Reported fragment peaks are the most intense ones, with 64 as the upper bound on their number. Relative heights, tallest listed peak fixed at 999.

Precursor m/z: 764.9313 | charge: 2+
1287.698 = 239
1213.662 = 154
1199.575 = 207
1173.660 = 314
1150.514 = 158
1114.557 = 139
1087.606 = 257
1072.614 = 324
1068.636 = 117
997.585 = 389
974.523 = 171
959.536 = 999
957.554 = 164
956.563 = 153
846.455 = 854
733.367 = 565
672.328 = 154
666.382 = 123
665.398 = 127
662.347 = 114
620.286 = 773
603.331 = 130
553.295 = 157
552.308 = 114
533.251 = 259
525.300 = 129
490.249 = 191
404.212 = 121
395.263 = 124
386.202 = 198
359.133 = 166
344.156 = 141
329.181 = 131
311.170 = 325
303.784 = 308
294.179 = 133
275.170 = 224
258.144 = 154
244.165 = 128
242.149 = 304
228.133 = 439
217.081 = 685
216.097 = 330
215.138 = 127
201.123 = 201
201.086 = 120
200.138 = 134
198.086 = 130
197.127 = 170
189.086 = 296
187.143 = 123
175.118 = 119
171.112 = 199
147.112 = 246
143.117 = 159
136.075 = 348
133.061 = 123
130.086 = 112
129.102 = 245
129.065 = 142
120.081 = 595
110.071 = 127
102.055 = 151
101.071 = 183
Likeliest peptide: GALNTLLLLSEEQK - 0.99
Elemental formula: C67H117N17O23 | Monoisotopic mass: 1527.8508 Da | Share of listed intensity explained: 65% | Bonds covered: 12 of 13 | Stretches of unproven order: G1-A2
Ions assigned:
1287.698 = 239 [y11]
1213.662 = 154 [?]
1199.575 = 207 [?]
1173.660 = 314 [y10]
1150.514 = 158 [?]
1114.557 = 139 [?]
1087.606 = 257 [?]
1072.614 = 324 [y9]
1068.636 = 117 [?]
997.585 = 389 [?]
974.523 = 171 [?]
959.536 = 999 [y8]
957.554 = 164 [?]
956.563 = 153 [?]
846.455 = 854 [y7]
733.367 = 565 [y6]
672.328 = 154 [?]
666.382 = 123 [b7-NH3]
665.398 = 127 [b7-H2O]
662.347 = 114 [?]
620.286 = 773 [y5]
603.331 = 130 [?]
553.295 = 157 [b6-NH3]
552.308 = 114 [b6-H2O]
533.251 = 259 [y4]
525.300 = 129 [?]
490.249 = 191 [?]
404.212 = 121 [y3]
395.263 = 124 [?]
386.202 = 198 [y3-H2O]
359.133 = 166 [?]
344.156 = 141 [?]
329.181 = 131 [internal LNT]
311.170 = 325 [internal LNT-H2O]
303.784 = 308 [?]
294.179 = 133 [?]
275.170 = 224 [y2]
258.144 = 154 [y2-NH3]
244.165 = 128 [?]
242.149 = 304 [b3]
228.133 = 439 [internal LN]
217.081 = 685 [internal SE]
216.097 = 330 [internal NT]
215.138 = 127 [internal TL]
201.123 = 201 [internal LS]
201.086 = 120 [?]
200.138 = 134 [internal LN-CO]
198.086 = 130 [internal NT-H2O]
197.127 = 170 [internal TL-H2O]
189.086 = 296 [internal SE-CO]
187.143 = 123 [internal TL-CO]
175.118 = 119 [?]
171.112 = 199 [?]
147.112 = 246 [y1]
143.117 = 159 [?]
136.075 = 348 [?]
133.061 = 123 [?]
130.086 = 112 [y1-NH3]
129.102 = 245 [y1-H2O]
129.065 = 142 [b2]
120.081 = 595 [?]
110.071 = 127 [?]
102.055 = 151 [Imm-E]
101.071 = 183 [a2]

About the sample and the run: The sample was obtained from Actinia fragacea. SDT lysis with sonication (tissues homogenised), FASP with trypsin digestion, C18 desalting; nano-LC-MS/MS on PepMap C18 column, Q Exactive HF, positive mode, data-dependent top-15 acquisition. Digested with trypsin. MS/MS on Q Exactive HF, fragmentation by HCD.